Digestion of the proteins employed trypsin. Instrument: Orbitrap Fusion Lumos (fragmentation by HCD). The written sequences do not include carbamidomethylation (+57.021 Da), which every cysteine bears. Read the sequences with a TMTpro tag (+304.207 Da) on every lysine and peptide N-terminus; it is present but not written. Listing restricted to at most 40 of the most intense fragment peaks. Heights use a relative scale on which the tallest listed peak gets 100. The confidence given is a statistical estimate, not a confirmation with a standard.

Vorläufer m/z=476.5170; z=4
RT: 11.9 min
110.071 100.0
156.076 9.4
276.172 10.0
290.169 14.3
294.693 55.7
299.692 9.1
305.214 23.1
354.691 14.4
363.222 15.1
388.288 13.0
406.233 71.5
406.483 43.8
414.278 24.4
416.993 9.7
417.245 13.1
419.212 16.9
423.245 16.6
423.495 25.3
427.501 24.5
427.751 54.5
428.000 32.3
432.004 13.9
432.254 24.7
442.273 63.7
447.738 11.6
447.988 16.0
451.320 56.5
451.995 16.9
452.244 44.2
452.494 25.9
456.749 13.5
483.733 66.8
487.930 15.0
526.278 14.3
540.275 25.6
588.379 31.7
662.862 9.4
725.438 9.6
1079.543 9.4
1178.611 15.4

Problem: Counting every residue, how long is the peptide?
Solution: It has 10 residues.

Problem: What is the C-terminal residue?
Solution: Lysine, written K.

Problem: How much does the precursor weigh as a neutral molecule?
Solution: Neutral mass = 4 × (m/z − 1.00728) = 1902.039 Da.

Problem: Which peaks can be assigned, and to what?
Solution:
m/z 451.320: y1
m/z 588.379: y2
m/z 294.693: y2(2+)
m/z 725.438: y3
m/z 363.222: y3(2+)
m/z 662.862: y8(2+)
m/z 487.930: y9(3+)
m/z 442.273: b1
m/z 290.169: b2(2+)
m/z 354.691: b3(2+)
m/z 419.212: b4(2+)
m/z 483.733: b5(2+)
m/z 1079.543: b6
m/z 540.275: b6(2+)
m/z 1178.611: b7
m/z 414.278: a1
m/z 110.071: imm. H
m/z 305.214: cleaved tag

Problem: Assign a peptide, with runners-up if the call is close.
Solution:
#1 HHEEEIVHHK (99%)

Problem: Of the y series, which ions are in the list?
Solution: y1, y2, y3, y8 and y9.

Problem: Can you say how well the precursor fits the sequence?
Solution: Error in ppm: +1.7 (calculated m/z 476.5162).

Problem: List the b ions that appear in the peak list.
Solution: b1, b2, b3, b4, b5, b6 and b7.

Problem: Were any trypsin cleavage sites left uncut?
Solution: None present.